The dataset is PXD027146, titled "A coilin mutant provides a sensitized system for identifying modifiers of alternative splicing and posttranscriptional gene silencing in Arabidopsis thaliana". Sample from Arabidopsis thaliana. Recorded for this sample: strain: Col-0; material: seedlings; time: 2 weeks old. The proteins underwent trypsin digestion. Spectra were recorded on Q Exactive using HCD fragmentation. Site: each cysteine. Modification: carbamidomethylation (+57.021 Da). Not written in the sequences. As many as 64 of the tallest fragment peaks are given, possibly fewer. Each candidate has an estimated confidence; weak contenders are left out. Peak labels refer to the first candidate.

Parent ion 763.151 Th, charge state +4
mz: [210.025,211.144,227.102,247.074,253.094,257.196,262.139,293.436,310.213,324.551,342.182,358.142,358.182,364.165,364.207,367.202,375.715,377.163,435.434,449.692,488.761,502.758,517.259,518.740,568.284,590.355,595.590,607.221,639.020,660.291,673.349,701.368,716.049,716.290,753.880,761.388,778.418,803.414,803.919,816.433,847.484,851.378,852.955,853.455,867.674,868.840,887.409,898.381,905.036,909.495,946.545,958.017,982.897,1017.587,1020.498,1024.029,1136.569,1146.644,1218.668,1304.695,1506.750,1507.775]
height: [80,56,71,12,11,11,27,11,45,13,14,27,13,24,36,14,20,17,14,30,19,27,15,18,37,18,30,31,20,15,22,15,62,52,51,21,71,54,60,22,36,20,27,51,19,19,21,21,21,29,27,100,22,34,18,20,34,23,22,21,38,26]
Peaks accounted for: internal PLV 310.213, internal MPL 342.182, internal PEM 358.142, b9++ 502.758, b10++ 568.284, y6+ 590.355, y19+++ 639.020, b12++ 673.349, y14-H2O++ 701.368, y15++ 753.880, b7-NH3+ 761.388, b7+ 778.418, y16++ 803.414, y16++ isotope 803.919, y8+ 847.484, y17++ 852.955, y17++ isotope 853.455, y18++ 909.495, y9+ 946.545, y19++ 958.017, y10+ 1017.587, y22++ 1136.569, y11+ 1146.644, y13+ 1304.695, y15+ 1506.750
Possible identities:
1. GHKIENVPEMPLVVSDSAEAVEKTSAAIK 90%
Molecular formula: C132H221N35O45S; Share of listed intensity explained: 49%; Bond coverage: 13 of 28; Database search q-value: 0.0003; Neutral mass: 3048.575 Da; Order not shown by the fragments: G1-V7, P8-E9, S15-D16, S17-A18, E22-K23, T24-K29